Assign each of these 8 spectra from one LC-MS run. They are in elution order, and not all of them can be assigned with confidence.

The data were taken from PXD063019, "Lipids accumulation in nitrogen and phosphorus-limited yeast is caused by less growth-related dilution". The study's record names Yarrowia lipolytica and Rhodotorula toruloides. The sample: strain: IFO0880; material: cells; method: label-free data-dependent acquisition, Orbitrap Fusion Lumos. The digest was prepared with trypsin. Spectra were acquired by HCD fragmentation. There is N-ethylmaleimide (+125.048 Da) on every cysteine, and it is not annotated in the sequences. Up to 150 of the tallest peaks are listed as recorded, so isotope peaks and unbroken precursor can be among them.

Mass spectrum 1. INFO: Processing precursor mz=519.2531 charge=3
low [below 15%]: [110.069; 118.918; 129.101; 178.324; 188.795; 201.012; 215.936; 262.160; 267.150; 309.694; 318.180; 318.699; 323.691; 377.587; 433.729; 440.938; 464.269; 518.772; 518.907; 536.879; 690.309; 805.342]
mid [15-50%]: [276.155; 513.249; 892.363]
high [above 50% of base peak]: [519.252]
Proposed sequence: RGLHSLSN(deam)GEGEGGGK
Chance of being right: 0.90
Error: -0.8 ppm; Bond coverage: 6 of 15; Stretches of unproven order: R1-H4, G9-E12, G13-K16
Identified fragments: y4 at 318.180; y8 at 690.309; y9 at 805.342; y10 at 892.363; b4 at 464.269; b5^2 at 276.155; b8^2 at 433.729; y1-H2O at 129.101; b5-H2O^2 at 267.150; b6-H2O^2 at 323.691; prec-H2O^3 at 513.249; prec^3 at 519.252; immonium H at 110.069

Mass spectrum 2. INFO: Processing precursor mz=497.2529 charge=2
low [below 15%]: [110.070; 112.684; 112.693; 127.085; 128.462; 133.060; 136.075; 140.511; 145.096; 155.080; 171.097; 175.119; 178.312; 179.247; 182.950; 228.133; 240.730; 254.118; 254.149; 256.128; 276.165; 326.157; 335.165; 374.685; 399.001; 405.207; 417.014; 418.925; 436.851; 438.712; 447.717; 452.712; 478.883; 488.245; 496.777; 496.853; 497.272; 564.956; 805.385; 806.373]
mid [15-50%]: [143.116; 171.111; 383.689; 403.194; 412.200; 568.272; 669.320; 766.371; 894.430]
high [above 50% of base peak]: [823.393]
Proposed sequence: VAGPTYETR
Chance of being right: 0.99
Error: -1.5 ppm; Bond coverage: 8 of 8; Specificity: one end was not made by the enzyme; Stretches of unproven order: none
Identified fragments: y1 at 175.119; y2 at 276.165; y3 at 405.207; y4 at 568.272; y5 at 669.320; y5^2 at 335.165; y6 at 766.371; y6^2 at 383.689; y7 at 823.393; y7^2 at 412.200; y8 at 894.430; y8^2 at 447.717; b2 at 171.111; b3 at 228.133; y5-H2O^2 at 326.157; y6-H2O^2 at 374.685; y7-H2O at 805.385; y7-NH3 at 806.373; y7-H2O^2 at 403.194; y8-H2O^2 at 438.712; a2 at 143.116; prec-H2O^2 at 488.245; GP-CO internal at 127.085; GP internal at 155.080; GPT internal at 256.128; immonium Y at 136.075

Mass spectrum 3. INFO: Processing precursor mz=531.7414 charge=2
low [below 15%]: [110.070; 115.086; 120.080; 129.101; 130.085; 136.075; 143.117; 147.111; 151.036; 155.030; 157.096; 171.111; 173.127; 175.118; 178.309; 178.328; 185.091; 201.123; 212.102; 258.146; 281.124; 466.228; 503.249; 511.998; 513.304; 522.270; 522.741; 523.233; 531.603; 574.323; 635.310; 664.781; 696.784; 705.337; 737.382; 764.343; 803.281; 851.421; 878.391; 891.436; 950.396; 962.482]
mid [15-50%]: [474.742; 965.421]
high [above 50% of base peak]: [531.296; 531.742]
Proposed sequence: PSNEDEMLK
Chance of being right: 0.99
Error: -1.6 ppm; Bond coverage: 6 of 8; Specificity: one end was not made by the enzyme; Stretches of unproven order: D5-M7
Identified fragments: y1 at 147.111; y5 at 635.310; y6 at 764.343; y7 at 878.391; y8 at 965.421; b2 at 185.091; b7 at 803.281; y1-H2O at 129.101; y1-NH3 at 130.085; y4-NH3 at 503.249; b3-H2O at 281.124; a2 at 157.096; prec-H2O^2 at 522.741; prec-NH3^2 at 523.233; prec^2 at 531.742

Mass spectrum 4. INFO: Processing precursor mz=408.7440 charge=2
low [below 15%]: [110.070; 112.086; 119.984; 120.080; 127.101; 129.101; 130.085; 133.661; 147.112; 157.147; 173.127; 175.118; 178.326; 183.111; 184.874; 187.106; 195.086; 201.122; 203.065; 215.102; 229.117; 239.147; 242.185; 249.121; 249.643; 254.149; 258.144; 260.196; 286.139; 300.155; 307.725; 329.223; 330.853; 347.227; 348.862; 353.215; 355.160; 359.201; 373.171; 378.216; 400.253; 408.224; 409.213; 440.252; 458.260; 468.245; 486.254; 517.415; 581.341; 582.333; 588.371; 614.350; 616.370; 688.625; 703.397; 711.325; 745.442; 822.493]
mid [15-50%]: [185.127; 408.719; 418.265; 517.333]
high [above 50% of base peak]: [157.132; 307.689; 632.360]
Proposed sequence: ALDVASLK
Chance of being right: 0.99
Error: -2.2 ppm; Bond coverage: 7 of 7; Specificity: one end was not made by the enzyme; Stretches of unproven order: none
Identified fragments: y1 at 147.112; y2 at 260.196; y3 at 347.227; y4 at 418.265; y5 at 517.333; y6 at 632.360; y7 at 745.442; b2 at 185.127; b3 at 300.155; y1-H2O at 129.101; y1-NH3 at 130.085; y2-H2O at 242.185; y4-H2O at 400.253; y4-NH3^2 at 201.122; y6-H2O at 614.350; a2 at 157.132; DV-CO internal at 187.106; DV internal at 215.102; LD internal at 229.117; VAS internal at 258.144; DVA internal at 286.139; DVAS internal at 373.171

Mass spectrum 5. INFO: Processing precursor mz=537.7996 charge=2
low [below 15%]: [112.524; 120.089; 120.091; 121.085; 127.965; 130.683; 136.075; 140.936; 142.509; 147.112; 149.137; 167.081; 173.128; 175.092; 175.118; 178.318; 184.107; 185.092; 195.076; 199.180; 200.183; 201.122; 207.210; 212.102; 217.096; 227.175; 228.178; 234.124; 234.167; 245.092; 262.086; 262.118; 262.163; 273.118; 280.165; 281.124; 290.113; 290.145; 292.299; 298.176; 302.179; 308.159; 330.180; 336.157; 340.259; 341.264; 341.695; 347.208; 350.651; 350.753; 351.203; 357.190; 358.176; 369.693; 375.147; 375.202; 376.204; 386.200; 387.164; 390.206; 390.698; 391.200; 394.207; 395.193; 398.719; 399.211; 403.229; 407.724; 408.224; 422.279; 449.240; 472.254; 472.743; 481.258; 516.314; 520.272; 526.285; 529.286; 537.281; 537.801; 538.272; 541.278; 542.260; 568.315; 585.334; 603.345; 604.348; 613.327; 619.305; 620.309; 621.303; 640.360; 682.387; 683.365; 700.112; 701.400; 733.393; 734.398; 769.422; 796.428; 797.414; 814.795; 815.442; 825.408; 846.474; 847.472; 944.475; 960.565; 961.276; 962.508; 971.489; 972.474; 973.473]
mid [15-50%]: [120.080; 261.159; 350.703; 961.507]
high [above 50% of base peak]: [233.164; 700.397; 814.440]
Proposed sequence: IFNPSILDR
Chance of being right: 0.99
Error: -2.1 ppm; Bond coverage: 8 of 8; Specificity: one end was not made by the enzyme; Stretches of unproven order: none
Identified fragments: y1 at 175.118; y2 at 290.145; y3 at 403.229; y4 at 516.314; y5 at 603.345; y5^2 at 302.179; y6 at 700.397; y6^2 at 350.703; y7 at 814.440; y7^2 at 407.724; y8 at 961.507; y8^2 at 481.258; b2 at 261.159; b3 at 375.202; b4 at 472.254; y2-NH3 at 273.118; y3-NH3 at 386.200; y5-H2O at 585.334; y6-H2O at 682.387; y6-NH3 at 683.365; y6-H2O^2 at 341.695; y7-H2O at 796.428; y7-NH3 at 797.414; y7-H2O^2 at 398.719; y7-NH3^2 at 399.211; y8-NH3 at 944.475; y8-NH3^2 at 472.743; b3-H2O at 357.190; b3-NH3 at 358.176; b5-H2O at 541.278; b5-NH3 at 542.260; a2 at 233.164; a3 at 347.208; prec-NH3^2 at 529.286; prec^2 at 537.801; PS-H2O internal at 167.081; SI-CO internal at 173.128; NP-CO internal at 184.107; PS internal at 185.092; IL-CO internal at 199.180; SI internal at 201.122; NP internal at 212.102; IL internal at 227.175; FN-CO internal at 234.124; FN internal at 262.118; PSI-H2O internal at 280.165; PSI internal at 298.176; PSILD internal at 526.285; immonium F at 120.080; immonium F 13C at 121.085; a2 13C at 234.167; b2 13C at 262.163; y6^2 13C at 351.203; b3 13C at 376.204; y7^2 13C at 408.224; y5 13C at 604.348; y6 13C at 701.400; y7 13C at 815.442; y8 13C at 962.508

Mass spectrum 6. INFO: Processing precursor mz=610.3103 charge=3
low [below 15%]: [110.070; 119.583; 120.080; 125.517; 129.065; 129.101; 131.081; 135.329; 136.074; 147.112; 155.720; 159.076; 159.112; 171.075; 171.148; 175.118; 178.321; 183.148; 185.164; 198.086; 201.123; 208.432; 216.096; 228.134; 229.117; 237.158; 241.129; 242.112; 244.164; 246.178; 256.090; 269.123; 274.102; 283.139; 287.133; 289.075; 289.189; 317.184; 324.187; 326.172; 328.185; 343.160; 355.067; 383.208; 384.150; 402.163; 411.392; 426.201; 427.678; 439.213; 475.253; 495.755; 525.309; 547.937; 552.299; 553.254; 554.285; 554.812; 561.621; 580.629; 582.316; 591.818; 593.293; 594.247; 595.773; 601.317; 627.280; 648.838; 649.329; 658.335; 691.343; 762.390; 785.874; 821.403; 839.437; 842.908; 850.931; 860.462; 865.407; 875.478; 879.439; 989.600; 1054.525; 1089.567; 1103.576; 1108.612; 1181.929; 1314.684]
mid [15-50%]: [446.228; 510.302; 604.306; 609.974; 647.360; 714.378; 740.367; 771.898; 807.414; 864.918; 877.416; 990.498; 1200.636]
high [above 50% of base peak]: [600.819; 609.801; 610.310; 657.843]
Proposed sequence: AGSADLNPLDLDHPIH(ox)K
Chance of being right: 0.70
Identified fragments: y1 at 147.112; y4 at 510.302; y5 at 647.360; y5^2 at 324.187; y6 at 762.390; y7 at 875.478; y8 at 990.498; y8^2 at 495.755; y9 at 1103.576; y9^2 at 552.299; y10 at 1200.636; y10^2 at 600.819; y11 at 1314.684; y11^2 at 657.843; y12^2 at 714.378; y13^2 at 771.898; y14^2 at 807.414; y15^2 at 850.931; y16^2 at 879.439; b2 at 129.065; b3 at 216.096; b4 at 287.133; b5 at 402.163; b9 at 839.437; y1-H2O at 129.101; y2-NH3 at 283.139; y10-H2O^2 at 591.818; y11-H2O^2 at 648.838; y11-NH3^2 at 649.329; b3-H2O at 198.086; b4-H2O at 269.123; b5-H2O at 384.150; b9-H2O at 821.403; prec-H2O^3 at 604.306; prec^3 at 610.310; SA-CO internal at 131.081; SA internal at 159.076; DL-CO internal at 201.123; LN internal at 228.134; DL internal at 229.117; SAD-H2O internal at 256.090; SAD internal at 274.102; PLD internal at 326.172; DLN internal at 343.160; PLDLD internal at 554.285; PLDLDH internal at 691.343; immonium H at 110.070; y10^2 13C at 601.317

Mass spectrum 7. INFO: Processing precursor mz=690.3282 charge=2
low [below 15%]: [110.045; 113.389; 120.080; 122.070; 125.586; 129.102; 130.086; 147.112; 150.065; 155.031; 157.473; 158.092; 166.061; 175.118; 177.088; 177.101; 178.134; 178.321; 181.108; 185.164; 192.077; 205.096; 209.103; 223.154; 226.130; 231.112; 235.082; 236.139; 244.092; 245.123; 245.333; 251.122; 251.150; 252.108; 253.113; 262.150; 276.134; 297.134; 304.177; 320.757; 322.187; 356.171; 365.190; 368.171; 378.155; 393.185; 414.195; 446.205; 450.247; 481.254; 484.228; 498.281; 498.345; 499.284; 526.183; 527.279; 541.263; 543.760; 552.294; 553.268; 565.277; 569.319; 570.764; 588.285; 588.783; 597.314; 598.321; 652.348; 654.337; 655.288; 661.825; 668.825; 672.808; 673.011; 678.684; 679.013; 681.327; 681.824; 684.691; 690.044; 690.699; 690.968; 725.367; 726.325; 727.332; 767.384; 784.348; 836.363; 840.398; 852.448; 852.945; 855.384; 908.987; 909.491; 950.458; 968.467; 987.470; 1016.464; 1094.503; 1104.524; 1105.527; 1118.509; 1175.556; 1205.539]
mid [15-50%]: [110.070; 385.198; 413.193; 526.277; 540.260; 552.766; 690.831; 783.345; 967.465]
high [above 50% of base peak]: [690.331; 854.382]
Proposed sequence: GFAHLAGADFMSR
Chance of being right: 0.99
Error: -2.4 ppm; Bond coverage: 12 of 12; Specificity: one end was not made by the enzyme; Stretches of unproven order: none
Identified fragments: y1 at 175.118; y2 at 262.150; y4 at 540.260; y5 at 655.288; y6 at 726.325; y7 at 783.345; y8 at 854.382; y9 at 967.465; y10 at 1104.524; y10^2 at 552.766; y11 at 1175.556; y11^2 at 588.285; y12^2 at 661.825; b2 at 205.096; b3 at 276.134; b4 at 413.193; b5 at 526.277; b6 at 597.314; b7 at 654.337; b8 at 725.367; b9 at 840.398; b10 at 987.470; b11 at 1118.509; b12 at 1205.539; y1-NH3 at 158.092; y2-NH3 at 245.123; y8-H2O at 836.363; y10-H2O^2 at 543.760; a2 at 177.101; a4 at 385.198; a5 at 498.281; a6 at 569.319; prec-H2O^2 at 681.327; prec^2 at 690.331; AH-CO internal at 181.108; AH internal at 209.103; HL-CO internal at 223.154; GAD internal at 244.092; HL internal at 251.150; AHL internal at 322.187; FAH internal at 356.171; immonium H at 110.070; immonium F at 120.080; b4 13C at 414.195; a5 13C at 499.284; b5 13C at 527.279; y4 13C at 541.263; y10^2 13C at 553.268; y11^2 13C at 588.783; b6 13C at 598.321; prec-H2O^2 13C at 681.824; prec^2 13C at 690.831; y6 13C at 727.332; y7 13C at 784.348; y8 13C at 855.384; y9 13C at 968.467; y10 13C at 1105.527

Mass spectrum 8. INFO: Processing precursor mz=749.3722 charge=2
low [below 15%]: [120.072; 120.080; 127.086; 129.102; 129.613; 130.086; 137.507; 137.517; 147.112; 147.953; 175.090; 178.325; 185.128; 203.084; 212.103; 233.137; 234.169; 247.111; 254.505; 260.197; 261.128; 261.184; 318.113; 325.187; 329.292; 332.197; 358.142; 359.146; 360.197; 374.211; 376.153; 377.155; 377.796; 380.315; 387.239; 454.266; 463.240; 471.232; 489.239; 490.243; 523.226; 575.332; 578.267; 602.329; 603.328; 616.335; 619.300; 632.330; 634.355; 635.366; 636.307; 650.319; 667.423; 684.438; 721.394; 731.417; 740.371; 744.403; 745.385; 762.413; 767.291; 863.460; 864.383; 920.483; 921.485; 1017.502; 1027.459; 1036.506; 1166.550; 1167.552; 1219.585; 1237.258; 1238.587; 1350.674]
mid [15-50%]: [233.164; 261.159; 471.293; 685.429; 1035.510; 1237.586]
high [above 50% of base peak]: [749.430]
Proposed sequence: FLAMN(deam)GTQYPNIK
Chance of being right: 0.99
Error: -2.3 ppm; Bond coverage: 11 of 12; Stretches of unproven order: P10-N11
Identified fragments: y1 at 147.112; y2 at 260.197; y4 at 471.293; y5 at 634.355; y6 at 762.413; y7 at 863.460; y8 at 920.483; y9 at 1035.510; y10 at 1166.550; y11 at 1237.586; y11^2 at 619.300; y12 at 1350.674; b2 at 261.159; b3 at 332.197; b4 at 463.240; b5 at 578.267; b9 at 1027.459; y1-H2O at 129.102; y1-NH3 at 130.086; y4-NH3 at 454.266; y6-NH3 at 745.385; y9-H2O at 1017.502; y11-H2O at 1219.585; a2 at 233.164; prec-H2O^2 at 740.371; AM-CO internal at 175.090; LA internal at 185.128; AM internal at 203.084; PN internal at 212.103; AMN(deam) internal at 318.113; PNI internal at 325.187; immonium F at 120.080; a2 13C at 234.169; y8 13C at 921.485; y9 13C at 1036.506; y10 13C at 1167.552; y11 13C at 1238.587